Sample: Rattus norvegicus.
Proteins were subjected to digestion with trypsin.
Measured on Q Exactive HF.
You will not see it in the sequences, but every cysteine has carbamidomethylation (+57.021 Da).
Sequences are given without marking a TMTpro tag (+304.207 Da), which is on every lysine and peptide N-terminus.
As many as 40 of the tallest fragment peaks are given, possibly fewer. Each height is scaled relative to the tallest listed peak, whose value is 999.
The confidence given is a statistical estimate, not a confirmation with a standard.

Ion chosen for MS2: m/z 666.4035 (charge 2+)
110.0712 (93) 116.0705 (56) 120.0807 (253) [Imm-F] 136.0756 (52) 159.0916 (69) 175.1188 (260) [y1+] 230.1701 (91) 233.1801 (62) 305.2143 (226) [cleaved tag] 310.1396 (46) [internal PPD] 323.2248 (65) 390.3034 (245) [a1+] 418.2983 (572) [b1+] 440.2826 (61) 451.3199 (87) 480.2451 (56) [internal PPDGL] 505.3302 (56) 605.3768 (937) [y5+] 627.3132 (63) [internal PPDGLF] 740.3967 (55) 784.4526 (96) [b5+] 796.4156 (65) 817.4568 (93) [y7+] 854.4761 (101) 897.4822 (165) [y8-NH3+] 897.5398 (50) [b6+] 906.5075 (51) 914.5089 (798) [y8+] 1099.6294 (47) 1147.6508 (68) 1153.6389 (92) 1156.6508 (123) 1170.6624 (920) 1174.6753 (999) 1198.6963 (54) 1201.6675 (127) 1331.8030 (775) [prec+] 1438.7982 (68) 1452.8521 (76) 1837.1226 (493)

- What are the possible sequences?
  LPPDGLFLR (prob. 99%)